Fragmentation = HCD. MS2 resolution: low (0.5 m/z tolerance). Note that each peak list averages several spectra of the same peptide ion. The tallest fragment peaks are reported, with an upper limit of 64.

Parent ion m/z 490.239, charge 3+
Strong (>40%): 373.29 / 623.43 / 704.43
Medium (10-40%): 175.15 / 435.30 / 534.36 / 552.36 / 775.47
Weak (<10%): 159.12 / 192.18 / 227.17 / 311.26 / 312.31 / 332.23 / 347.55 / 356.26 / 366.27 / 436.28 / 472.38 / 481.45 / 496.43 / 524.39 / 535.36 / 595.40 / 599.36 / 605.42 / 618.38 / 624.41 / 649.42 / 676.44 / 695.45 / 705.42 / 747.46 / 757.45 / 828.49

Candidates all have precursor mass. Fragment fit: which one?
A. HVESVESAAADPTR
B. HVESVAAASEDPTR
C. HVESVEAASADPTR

Answer: B

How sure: almost certain
What each peak is: 175.15 -> y1+, 373.29 -> y3+, 704.43 -> y6+, 775.47 -> y7+, 366.27 -> b3+, 227.17 -> b4++, 623.43 -> b6+, 312.31 -> b6++, 356.26 -> y3-NH3+, 599.36 -> y5-H2O+, 757.45 -> y7-H2O+, 828.49 -> y8-H2O+, 435.30 -> b4-H2O+, 534.36 -> b5-H2O+, 605.42 -> b6-H2O+, 676.44 -> b7-H2O+, 747.46 -> b8-H2O+, 524.39 -> a5+, 595.40 -> a6+, 552.36 -> b5+ or y11++, 436.28 -> b4-H2O+ 13C, 535.36 -> b5-H2O+ 13C, 624.41 -> b6+ 13C, 705.42 -> y6+ 13C